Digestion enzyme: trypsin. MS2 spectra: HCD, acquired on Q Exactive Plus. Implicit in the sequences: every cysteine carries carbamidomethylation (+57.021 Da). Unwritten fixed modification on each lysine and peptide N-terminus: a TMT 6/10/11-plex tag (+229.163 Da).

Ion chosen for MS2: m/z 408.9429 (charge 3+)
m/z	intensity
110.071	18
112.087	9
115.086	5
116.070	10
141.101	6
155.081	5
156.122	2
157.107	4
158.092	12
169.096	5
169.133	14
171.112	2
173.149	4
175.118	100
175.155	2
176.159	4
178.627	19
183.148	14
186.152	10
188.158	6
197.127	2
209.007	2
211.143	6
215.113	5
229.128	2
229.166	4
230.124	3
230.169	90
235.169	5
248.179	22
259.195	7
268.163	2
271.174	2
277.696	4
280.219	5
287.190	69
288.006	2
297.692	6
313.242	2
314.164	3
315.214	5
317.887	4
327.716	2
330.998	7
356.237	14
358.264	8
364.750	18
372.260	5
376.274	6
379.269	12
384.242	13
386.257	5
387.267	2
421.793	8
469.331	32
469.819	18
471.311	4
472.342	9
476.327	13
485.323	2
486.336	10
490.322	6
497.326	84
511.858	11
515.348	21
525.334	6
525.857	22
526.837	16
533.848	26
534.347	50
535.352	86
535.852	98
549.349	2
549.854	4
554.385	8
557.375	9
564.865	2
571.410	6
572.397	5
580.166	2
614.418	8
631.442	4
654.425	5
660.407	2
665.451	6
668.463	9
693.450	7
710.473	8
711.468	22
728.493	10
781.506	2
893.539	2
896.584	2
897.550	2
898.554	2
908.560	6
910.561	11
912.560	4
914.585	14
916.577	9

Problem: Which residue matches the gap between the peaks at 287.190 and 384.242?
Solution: A gap of 97.052 fits proline (P), residue mass 97.053.

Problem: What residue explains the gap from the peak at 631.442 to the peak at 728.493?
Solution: Gap 97.051: proline (P), residue mass 97.053.

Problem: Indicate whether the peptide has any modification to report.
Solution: No, there is none to report.

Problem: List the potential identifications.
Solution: GPLPVKR
Reliability: firm, 99%

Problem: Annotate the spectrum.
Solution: 175.118: y1+, 631.442: y3+, 728.493: y4+, 364.750: y4++, 469.819: y6++, 287.190: b1+, 384.242: b2+, 497.326: b3+, 693.450: b5+, 525.857: b6++, 157.107: y1-H2O+, 158.092: y1-NH3+, 515.348: y2-NH3+, 614.418: y3-NH3+, 711.468: y4-NH3+, 356.237: y4-NH3++, 259.195: a1+, 469.331: a3+, 665.451: a5+, 554.385: int PVK, 112.087: immonium R-NH3, 230.169: cleaved tag

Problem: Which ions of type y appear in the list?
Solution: y1, y3, y4 and y6.

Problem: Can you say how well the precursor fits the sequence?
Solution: The deviation from the calculated m/z of 408.9446 is -4.2 ppm.